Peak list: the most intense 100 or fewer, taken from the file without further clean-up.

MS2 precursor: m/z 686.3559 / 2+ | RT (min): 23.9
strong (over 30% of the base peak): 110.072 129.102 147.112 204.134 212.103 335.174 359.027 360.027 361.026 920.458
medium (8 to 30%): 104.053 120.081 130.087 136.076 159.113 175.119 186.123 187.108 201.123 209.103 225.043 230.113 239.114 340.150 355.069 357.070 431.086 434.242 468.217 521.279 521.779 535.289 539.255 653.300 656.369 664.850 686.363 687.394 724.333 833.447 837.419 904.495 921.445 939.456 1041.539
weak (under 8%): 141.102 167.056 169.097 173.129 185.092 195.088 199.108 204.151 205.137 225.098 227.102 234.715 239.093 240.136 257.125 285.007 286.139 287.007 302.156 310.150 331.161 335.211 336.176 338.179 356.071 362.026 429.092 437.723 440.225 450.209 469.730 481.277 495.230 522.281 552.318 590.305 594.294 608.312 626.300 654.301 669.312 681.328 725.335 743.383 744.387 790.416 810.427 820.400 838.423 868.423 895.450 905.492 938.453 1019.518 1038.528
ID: [Carbamyl]-SVTHANALTVMGK
Confidence: 99%
Formula: C57H98N18O19S | Theoretical neutral mass: 1370.6976 Da | Share of listed intensity explained: 64% | Bonds covered: 11 of 12 | Protein: Band 3 anion transport protein (SLC4A1, P02730)
Interpreted peaks:
* 104.053 = imm(M)
* 110.072 = imm(H)
* 129.102 = y1-H2O
* 130.087 = y1-NH3
* 147.112 = y1
* 173.129 = internal-VT-CO
* 186.123 = y2-H2O
* 187.108 = y2-NH3
* 201.123 = internal-VT
* 204.134 = y2
* 205.137 = y2 isotope
* 209.103 = internal-HA
* 212.103 = b2-H2O
* 230.113 = b2
* 239.114 = internal-TH
* 257.125 = internal-ANA
* 310.150 = internal-THA
* 331.161 = b3
* 335.174 = y3
* 336.176 = y3 isotope
* 338.179 = internal-VTH
* 434.242 = y4
* 440.225 = a4
* 450.209 = b4-H2O
* 468.217 = b4
* 469.730 = b9²⁺
* 521.279 = y10²⁺
* 521.779 = y10²⁺ isotope
* 522.281 = y10²⁺ 2nd isotope
* 535.289 = y5
* 539.255 = b5
* 653.300 = b6
* 654.301 = b6 isotope
* 724.333 = b7
* 725.335 = b7 isotope
* 820.400 = b8-NH3
* 833.447 = y8
* 837.419 = b8
* 838.423 = b8 isotope
* 904.495 = y9
* 905.492 = y9 isotope
* 920.458 = b9-H2O
* 921.445 = b9-NH3
* 938.453 = b9
* 1019.518 = b10-H2O
* 1041.539 = y10

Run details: The origin of the sample is Homo sapiens. Sample conditions: material: lung tissue; clinical group: adjacent non-tumor lung; method: label-free LC-MS/MS, Q Exactive, basic reversed-phase fractionation; fraction: bRPLC fraction 08. Digestion: trypsin. Note that fragmentation was by HCD.